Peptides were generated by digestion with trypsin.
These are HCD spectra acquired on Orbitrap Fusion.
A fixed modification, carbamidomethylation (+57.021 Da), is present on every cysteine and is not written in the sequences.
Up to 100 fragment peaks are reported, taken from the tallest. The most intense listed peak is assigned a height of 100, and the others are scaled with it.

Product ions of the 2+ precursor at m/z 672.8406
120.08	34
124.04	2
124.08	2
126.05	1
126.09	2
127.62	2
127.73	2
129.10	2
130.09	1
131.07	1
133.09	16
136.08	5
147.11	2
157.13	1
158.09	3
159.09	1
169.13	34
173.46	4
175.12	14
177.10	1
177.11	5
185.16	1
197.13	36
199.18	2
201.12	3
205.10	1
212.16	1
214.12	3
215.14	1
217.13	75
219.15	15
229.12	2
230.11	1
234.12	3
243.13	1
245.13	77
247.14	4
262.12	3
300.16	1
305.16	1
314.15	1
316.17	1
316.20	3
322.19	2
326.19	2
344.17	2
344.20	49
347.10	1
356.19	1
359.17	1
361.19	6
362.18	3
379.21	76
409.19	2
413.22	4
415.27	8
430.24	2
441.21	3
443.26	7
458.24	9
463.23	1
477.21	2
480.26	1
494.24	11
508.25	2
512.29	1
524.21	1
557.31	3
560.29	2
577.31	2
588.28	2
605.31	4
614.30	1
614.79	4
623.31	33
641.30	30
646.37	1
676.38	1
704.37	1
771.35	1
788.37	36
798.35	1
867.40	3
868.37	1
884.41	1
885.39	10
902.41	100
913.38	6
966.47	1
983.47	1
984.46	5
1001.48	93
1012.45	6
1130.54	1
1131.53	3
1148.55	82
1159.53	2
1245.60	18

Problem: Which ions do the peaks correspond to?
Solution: [(120.08, "immonium F"), (158.09, "y(1)-NH3"), (169.13, "a(2)"), (175.12, "y(1)"), (177.10, "int. GF-CO"), (197.13, "b(2)"), (205.10, "int. GF"), (214.12, "int. VN"), (217.13, "int. PF-CO"), (219.15, "int. FV-CO"), (234.12, "int. NF-CO"), (245.13, "int. PF"), (247.14, "int. FV"), (262.12, "int. NF"), (305.16, "y(2)-NH3"), (316.20, "a(3)"), (322.19, "y(2)"), (326.19, "b(3)-H2O"), (344.20, "b(3)"), (361.19, "int. FVN"), (362.18, "y(3)-NH3"), (379.21, "y(3)"), (409.19, "int. NFF"), (415.27, "a(4)"), (443.26, "b(4)"), (458.24, "int. PFVN"), (477.21, "y(4)-NH3"), (494.24, "y(4)"), (508.25, "int. FVNF"), (524.21, "int. NFFD"), (557.31, "b(5)"), (605.31, "int. PFVNF"), (614.30, "y(10)-H2O++"), (614.79, "y(10)-NH3++"), (623.31, "y(10)++"), (641.30, "y(5)"), (676.38, "a(6)"), (704.37, "b(6)"), (771.35, "y(6)-NH3"), (788.37, "y(6)"), (884.41, "y(7)-H2O"), (885.39, "y(7)-NH3"), (902.41, "y(7)"), (966.47, "b(8)"), (983.47, "y(8)-H2O"), (984.46, "y(8)-NH3"), (1001.48, "y(8)"), (1130.54, "y(9)-H2O"), (1131.53, "y(9)-NH3"), (1148.55, "y(9)"), (1245.60, "y(10)")]

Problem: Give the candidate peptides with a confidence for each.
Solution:
- VPFVNFFDGFR (99%)

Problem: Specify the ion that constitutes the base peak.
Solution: The ion observed at m/z 902.41 is y(7). It represents the last 7 residues (NFFDGFR), charge 1+.

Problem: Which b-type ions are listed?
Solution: b2, b3, b4, b5, b6 and b8.

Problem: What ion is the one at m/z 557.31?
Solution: m/z 557.31 is b(5): the first 5 residues (VPFVN), charge 1+.